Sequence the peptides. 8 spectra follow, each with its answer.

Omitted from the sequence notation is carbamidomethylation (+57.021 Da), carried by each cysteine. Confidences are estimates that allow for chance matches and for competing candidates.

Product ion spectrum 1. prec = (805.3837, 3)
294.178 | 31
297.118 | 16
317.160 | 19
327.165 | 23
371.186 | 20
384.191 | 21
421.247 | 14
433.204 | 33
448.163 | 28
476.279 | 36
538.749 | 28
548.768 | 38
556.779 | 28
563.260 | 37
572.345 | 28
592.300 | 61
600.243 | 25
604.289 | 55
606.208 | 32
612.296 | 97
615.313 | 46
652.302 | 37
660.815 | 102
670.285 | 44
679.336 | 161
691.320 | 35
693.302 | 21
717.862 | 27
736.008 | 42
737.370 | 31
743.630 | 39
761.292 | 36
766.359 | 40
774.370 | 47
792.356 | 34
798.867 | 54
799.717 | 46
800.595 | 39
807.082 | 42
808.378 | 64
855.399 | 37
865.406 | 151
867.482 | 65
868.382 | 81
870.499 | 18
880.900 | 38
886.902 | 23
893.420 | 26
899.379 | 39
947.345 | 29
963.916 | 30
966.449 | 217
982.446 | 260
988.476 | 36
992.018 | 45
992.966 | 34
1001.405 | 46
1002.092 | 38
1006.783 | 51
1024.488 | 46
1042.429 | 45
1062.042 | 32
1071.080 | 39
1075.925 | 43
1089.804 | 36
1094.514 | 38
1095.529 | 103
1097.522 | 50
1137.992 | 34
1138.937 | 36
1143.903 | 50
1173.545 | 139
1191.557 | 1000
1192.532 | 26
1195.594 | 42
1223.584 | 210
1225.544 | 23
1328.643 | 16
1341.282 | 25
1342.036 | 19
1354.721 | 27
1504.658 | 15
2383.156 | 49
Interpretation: DMWGHLLELQPQTGESSSGVSR, high, 90%
Elemental formula: C102H160N30O36S
Theoretical neutral mass: 2413.1332 Da
Error: -1.6 ppm
Bonds covered: 9 of 21
Source protein: Dynein, axonemal, heavy chain 10 (Dnah10, D3YYQ8)
Annotated peaks: 327.165 -> int PQT, 433.204 -> y9++, 538.749 -> y11-H2O++, 592.300 -> y6+, 612.296 -> b10++, 652.302 -> b11-NH3++, 660.815 -> b11++, 679.336 -> y7+, 799.717 -> p-NH3+++, 808.378 -> y8+, 865.406 -> y9+, 966.449 -> y10+, 982.446 -> b8+, 1094.514 -> y11+, 1095.529 -> b9+, 1173.545 -> y12-H2O+, 1191.557 -> y12+, 1195.594 -> a10+, 1223.584 -> b10+

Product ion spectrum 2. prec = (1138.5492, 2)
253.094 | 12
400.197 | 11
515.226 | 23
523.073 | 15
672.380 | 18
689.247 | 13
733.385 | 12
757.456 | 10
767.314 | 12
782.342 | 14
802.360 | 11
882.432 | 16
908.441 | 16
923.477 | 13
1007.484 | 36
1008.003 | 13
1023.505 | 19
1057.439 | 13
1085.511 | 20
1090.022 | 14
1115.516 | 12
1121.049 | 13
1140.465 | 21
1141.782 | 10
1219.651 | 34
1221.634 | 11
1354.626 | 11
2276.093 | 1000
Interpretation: VYHDPSTQEPVTYSQLQQR, high, 90%
Elemental formula: C99H150N28O34
Theoretical neutral mass: 2275.0869 Da
Error: -1.4 ppm
Bonds covered: 7 of 18
Source protein: Plectin (Plec, Q9QXS1)
Annotated peaks: 400.197 -> b3+, 515.226 -> b4+, 672.380 -> y5+, 782.342 -> b7-H2O+, 1007.484 -> y17++, 1023.505 -> y8+, 1057.439 -> b9+, 1219.651 -> y10+, 1354.626 -> b12+, 2276.093 -> p+

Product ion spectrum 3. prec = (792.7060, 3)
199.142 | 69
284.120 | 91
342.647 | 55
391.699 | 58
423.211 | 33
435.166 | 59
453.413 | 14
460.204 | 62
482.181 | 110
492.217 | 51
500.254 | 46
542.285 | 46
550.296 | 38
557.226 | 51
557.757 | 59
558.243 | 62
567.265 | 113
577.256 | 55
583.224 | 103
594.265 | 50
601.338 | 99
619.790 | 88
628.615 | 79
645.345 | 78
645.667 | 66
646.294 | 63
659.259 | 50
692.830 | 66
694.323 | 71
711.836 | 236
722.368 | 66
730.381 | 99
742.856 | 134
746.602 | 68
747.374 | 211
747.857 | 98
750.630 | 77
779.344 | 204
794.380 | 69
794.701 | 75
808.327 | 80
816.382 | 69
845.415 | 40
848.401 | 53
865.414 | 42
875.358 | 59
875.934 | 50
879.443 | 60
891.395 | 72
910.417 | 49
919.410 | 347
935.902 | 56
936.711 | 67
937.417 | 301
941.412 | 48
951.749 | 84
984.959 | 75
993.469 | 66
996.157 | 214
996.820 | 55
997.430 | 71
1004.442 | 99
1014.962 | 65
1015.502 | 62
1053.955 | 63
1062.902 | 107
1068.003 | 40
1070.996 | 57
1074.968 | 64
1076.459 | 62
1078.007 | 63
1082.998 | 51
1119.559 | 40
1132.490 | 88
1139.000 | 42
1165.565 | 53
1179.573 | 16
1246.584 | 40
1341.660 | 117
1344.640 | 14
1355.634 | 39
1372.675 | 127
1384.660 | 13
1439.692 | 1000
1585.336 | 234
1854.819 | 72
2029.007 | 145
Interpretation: SHPCTPVGTPPLQNCEPIESR, high, 90%
Elemental formula: C99H158N30O34S2
Theoretical neutral mass: 2375.0998 Da
Error: -1.5 ppm
Bonds covered: 9 of 20
Source protein: EF-hand calcium-binding domain-containing protein 6 (Efcab6, Q6P1E8)
Annotated peaks: 460.204 -> b9-H2O++, 482.181 -> b4+, 550.296 -> int PPLQN, 557.757 -> y9-H2O++, 558.243 -> y9-NH3++, 583.224 -> b5+, 601.338 -> y5+, 711.836 -> y12-NH3++, 730.381 -> y6+, 779.344 -> b7+, 919.410 -> b9-H2O+, 937.417 -> b9+, 984.959 -> b18-NH3++, 993.469 -> b18++, 1004.442 -> y8+, 1068.003 -> y19-NH3++, 1132.490 -> y9+, 1355.634 -> b13-NH3+, 1372.675 -> b13+, 1439.692 -> y12+, 1854.819 -> b17-H2O+

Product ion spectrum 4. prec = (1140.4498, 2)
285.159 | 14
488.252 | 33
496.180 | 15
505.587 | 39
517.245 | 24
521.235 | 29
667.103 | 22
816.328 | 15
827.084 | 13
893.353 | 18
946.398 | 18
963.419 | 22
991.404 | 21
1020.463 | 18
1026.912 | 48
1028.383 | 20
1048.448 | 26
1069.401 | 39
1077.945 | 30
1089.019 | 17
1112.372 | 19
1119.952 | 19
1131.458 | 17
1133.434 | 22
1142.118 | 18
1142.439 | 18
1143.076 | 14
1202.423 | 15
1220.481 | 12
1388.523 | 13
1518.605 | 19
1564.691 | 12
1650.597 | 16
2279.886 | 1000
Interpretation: EVKCDMEVSCPEGYTCCR, high, 90%
Elemental formula: C89H142N26O34S5
Theoretical neutral mass: 2278.8785 Da
Error: +2.9 ppm
Bonds covered: 6 of 17
Source protein: Progranulin (Grn, P28798)
Annotated peaks: 517.245 -> b4+, 816.328 -> y6+, 893.353 -> b15++, 963.419 -> a8+, 991.404 -> b8+, 1131.458 -> p-H2O++, 1202.423 -> y9+, 1220.481 -> b10-H2O+, 1388.523 -> y11+

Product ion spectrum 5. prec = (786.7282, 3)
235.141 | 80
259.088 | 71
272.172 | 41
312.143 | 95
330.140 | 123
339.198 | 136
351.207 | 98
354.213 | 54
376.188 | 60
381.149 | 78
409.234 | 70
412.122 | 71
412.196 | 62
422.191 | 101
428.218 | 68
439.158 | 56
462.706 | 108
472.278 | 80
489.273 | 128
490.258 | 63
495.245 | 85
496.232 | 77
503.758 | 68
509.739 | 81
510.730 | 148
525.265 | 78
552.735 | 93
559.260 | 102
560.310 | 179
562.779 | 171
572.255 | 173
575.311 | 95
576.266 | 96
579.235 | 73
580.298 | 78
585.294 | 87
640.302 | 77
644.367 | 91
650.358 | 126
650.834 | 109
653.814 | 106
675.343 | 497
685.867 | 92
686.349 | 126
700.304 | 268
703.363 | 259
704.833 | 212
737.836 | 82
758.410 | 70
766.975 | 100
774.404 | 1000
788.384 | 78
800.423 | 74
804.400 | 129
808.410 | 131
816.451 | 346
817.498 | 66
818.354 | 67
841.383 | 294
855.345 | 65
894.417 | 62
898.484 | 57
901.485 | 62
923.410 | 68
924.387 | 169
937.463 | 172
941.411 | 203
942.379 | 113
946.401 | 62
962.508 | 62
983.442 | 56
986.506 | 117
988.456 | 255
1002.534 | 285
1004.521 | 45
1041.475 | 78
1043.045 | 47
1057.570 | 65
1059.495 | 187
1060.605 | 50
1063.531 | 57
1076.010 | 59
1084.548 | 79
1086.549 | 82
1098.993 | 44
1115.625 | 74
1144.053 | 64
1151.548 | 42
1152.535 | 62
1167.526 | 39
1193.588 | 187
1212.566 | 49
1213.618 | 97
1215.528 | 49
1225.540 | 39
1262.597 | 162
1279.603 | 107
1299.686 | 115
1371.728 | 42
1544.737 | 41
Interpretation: IHDMISSGFAPSLWLQNVQSK, high, 90%
Elemental formula: C106H164N28O31S
Theoretical neutral mass: 2357.1838 Da
Error: -8.9 ppm
Bonds covered: 8 of 20
Source protein: SPATA31 subfamily H member 1 (Spata31h1, A0A1W2P6U8)
Annotated peaks: 412.196 -> b8-H2O++, 575.311 -> y5+, 650.358 -> y11++, 685.867 -> y12++, 686.349 -> y6-NH3+, 703.363 -> y6+, 816.451 -> y7+, 841.383 -> b8+, 988.456 -> b9+, 1002.534 -> y8+, 1041.475 -> b10-H2O+, 1059.495 -> b10+, 1115.625 -> y9+, 1225.540 -> b12-H2O+, 1299.686 -> y11+

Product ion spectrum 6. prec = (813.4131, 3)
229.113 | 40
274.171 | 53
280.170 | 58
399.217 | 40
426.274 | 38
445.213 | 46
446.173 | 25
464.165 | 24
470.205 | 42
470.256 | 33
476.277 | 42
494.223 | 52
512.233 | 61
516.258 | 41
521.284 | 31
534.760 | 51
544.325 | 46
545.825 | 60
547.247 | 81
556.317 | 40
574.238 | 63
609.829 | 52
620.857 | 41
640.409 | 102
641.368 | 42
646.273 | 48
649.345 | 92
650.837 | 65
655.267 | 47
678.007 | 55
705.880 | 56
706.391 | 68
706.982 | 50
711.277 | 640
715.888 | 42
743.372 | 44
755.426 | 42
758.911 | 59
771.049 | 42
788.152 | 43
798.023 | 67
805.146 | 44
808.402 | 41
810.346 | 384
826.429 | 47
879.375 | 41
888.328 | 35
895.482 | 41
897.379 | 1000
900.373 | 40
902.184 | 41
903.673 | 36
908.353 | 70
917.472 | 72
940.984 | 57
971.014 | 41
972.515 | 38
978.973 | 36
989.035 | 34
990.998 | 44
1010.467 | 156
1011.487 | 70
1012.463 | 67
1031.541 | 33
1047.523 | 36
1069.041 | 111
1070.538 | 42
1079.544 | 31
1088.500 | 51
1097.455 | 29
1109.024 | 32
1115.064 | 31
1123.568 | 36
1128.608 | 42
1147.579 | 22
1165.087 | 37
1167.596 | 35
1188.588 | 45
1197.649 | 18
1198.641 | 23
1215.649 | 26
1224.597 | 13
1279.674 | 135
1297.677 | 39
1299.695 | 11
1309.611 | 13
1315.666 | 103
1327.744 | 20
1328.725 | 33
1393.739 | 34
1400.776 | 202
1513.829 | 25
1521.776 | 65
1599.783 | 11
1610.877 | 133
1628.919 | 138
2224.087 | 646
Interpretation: TLSCVDLKPLSTLISVGCDMTK, very high, 99%
Elemental formula: C103H180N26O35S3
Theoretical neutral mass: 2437.2267 Da
Error: -3.8 ppm
Bonds covered: 11 of 21
Source protein: Cation channel sperm-associated auxiliary subunit delta (Catsperd, E9Q9F6)
Annotated peaks: 274.171 -> a3+, 426.274 -> int KPLS, 494.223 -> y4+, 649.345 -> b12-H2O++, 705.880 -> b13-H2O++, 706.391 -> b13-NH3++, 711.277 -> y6+, 810.346 -> y7+, 879.375 -> y8-H2O+, 897.379 -> y8+, 917.472 -> b8+, 989.035 -> y18++, 1010.467 -> y9+, 1069.041 -> y19++, 1123.568 -> y10+, 1224.597 -> y11+, 1297.677 -> b12-H2O+, 1521.776 -> y14+, 1610.877 -> b15-H2O+, 1628.919 -> b15+, 2224.087 -> y20+

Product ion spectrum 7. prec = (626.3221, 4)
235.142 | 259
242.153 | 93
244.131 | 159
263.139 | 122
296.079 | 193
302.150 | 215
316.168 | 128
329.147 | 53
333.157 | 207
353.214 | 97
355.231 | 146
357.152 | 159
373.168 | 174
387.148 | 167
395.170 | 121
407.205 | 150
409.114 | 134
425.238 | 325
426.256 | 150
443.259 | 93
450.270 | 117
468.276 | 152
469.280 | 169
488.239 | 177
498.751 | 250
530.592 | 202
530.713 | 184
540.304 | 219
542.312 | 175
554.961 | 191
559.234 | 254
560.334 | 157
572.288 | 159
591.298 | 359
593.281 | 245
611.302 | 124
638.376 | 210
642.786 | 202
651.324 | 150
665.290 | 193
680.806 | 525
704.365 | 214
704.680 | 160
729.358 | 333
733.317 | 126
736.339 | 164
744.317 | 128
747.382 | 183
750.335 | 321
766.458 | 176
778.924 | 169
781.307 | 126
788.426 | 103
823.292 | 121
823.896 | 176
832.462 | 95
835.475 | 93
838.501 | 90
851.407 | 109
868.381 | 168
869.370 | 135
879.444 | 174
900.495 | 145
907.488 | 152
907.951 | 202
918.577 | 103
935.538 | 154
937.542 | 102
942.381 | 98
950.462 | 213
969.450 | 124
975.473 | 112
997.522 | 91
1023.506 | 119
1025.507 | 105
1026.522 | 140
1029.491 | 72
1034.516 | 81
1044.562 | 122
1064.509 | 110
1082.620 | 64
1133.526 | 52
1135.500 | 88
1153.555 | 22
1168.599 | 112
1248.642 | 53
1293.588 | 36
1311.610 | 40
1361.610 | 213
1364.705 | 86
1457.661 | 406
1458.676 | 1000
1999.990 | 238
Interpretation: YVLQVSGLGKPPQCPKCPVCSK, high, 90%
Elemental formula: C109H180N30O31S3
Theoretical neutral mass: 2501.2593 Da
Error: +0.0 ppm
Bonds covered: 7 of 21
Source protein: CRS4C-6 (AY761185, Q5ERI8)
Annotated peaks: 235.142 -> a2+, 263.139 -> b2+, 488.239 -> y8++, 572.288 -> y5-H2O+, 680.806 -> y11++, 747.382 -> y20+++, 750.335 -> y6+, 950.462 -> y17++, 975.473 -> y8+, 1135.500 -> y9+, 1457.661 -> y12+

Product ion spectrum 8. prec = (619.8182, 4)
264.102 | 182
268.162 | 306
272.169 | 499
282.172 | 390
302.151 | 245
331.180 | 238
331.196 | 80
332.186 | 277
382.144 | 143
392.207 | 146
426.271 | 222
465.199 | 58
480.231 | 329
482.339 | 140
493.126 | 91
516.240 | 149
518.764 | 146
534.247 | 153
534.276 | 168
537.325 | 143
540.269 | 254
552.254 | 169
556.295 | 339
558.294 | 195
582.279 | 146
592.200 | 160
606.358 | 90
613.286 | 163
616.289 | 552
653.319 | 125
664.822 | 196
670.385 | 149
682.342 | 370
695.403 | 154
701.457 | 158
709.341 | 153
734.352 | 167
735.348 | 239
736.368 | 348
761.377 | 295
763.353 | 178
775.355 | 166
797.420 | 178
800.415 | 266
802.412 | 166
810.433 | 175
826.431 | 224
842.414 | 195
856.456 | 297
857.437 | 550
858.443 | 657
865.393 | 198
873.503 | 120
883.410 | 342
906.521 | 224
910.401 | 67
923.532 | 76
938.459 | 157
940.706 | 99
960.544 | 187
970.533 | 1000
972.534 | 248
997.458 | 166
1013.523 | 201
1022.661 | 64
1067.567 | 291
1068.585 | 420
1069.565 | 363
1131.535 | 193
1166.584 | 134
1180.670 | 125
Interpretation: FPSFHFPSTFTLPLGMIFHPR, high, 90%
Elemental formula: C122H170N28O26S
Theoretical neutral mass: 2475.2562 Da
Error: -5.0 ppm
Bonds covered: 9 of 20
Source protein: Cation channel sperm-associated auxiliary subunit beta (Catsperb, A2RTF1)
Annotated peaks: 268.162 -> int PLG, 272.169 -> y2+, 302.151 -> int LGM, 392.207 -> y3-NH3+, 556.295 -> y4+, 616.289 -> b5+, 763.353 -> b6+, 800.415 -> y6+, 842.414 -> b7-H2O+, 857.437 -> y7+, 970.533 -> y8+, 1067.567 -> y9+, 1180.670 -> y10+

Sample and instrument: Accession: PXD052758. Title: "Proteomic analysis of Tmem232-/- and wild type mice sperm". The sample was prepared from Mus musculus. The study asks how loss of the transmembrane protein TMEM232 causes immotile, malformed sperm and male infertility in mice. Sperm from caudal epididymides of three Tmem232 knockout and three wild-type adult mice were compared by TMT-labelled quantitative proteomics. The enzyme used for digestion was trypsin. Data acquired on timsTOF Pro. The peak lists were processed by MaxQuant, which moves fragments of known charge to their 1+ m/z.